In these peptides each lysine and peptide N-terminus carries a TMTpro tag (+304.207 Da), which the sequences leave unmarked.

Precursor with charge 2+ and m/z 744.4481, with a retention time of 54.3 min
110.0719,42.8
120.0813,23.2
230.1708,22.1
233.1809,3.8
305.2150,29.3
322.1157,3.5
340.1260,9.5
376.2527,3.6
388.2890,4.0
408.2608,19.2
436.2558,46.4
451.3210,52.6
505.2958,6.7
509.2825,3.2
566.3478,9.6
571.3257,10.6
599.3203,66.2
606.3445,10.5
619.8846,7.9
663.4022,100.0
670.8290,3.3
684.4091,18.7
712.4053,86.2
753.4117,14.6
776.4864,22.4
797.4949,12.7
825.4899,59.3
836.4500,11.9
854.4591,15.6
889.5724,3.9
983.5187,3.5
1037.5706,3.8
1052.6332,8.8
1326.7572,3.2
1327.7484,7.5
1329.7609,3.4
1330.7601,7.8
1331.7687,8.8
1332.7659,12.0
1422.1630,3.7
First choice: MYLLPDK
Confidence in the match: confident
Mods: only the fixed ones | Calculated monoisotopic mass: 1486.8715 Da | Error: +6.8 ppm | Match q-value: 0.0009 | Taxon: Mus musculus | Stretches of unproven order: none
Peaks accounted for: y(1)+ (451.3210), y(2)+ (566.3478), y(3)+ (663.4022), y(4)+ (776.4864), y(5)+ (889.5724), y(6)+ (1052.6332), b(1)+ (436.2558), b(2)+ (599.3203), b(3)+ (712.4053), b(4)+ (825.4899), b(6)+ (1037.5706), a(1)+ (408.2608), a(2)+ (571.3257), a(3)+ (684.4091), a(4)+ (797.4949), intact tag (305.2150)

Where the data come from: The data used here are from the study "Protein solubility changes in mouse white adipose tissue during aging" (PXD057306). Sample species: Mus musculus. Conditions of this sample: run type: fraction series; material: white adipose tissue; fraction: basic pH reverse phase fraction 40. The enzyme used for digestion was trypsin. Setup: Q Exactive HF, HCD.